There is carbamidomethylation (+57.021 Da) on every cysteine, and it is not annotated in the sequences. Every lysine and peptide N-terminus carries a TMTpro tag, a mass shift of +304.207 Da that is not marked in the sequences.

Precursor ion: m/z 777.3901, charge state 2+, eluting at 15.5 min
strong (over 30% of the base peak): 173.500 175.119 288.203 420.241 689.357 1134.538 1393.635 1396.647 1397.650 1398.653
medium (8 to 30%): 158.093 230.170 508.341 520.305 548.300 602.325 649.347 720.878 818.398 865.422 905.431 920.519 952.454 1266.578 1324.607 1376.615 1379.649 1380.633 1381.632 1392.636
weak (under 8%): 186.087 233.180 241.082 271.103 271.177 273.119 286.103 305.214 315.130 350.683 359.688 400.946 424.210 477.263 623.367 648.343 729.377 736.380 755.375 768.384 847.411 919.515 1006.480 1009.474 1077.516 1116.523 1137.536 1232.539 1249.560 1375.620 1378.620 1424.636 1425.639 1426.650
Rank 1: DGATSESGQELR
Reliability: 99%
Monoisotopic mass: 1552.7654 Da
Precursor mass error: +0.2 ppm
Share of listed intensity explained: 51%
Bond coverage: 11 of 11
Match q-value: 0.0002
Organism: Rattus norvegicus
Order taken from the database: none
Annotated peaks: y1-NH3 = 158.093 | y1 = 175.119 | int GQ = 186.087 | y2-NH3 = 271.177 | int SGQ = 273.119 | y2 = 288.203 | cleaved tag = 305.214 | int GQE = 315.130 | b1 = 420.241 | b2 = 477.263 | a3 = 520.305 | b3 = 548.300 | y5 = 602.325 | b4 = 649.347 | y6 = 689.357 | b5 = 736.380 | p-H2O 2+ = 768.384 | y7 = 818.398 | b6-H2O = 847.411 | b6 = 865.422 | y8 = 905.431 | b7 = 952.454 | y9 = 1006.480 | b8 = 1009.474 | y10 = 1077.516 | y11-H2O = 1116.523 | y11 = 1134.538 | b9 = 1137.536 | b10-NH3 = 1249.560 | b10 = 1266.578 | b11 = 1379.649

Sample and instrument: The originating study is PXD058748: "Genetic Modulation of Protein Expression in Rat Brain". Sample organism: Rattus norvegicus. Cleaved with trypsin. Which instrument and fragmentation? Orbitrap Fusion and HCD.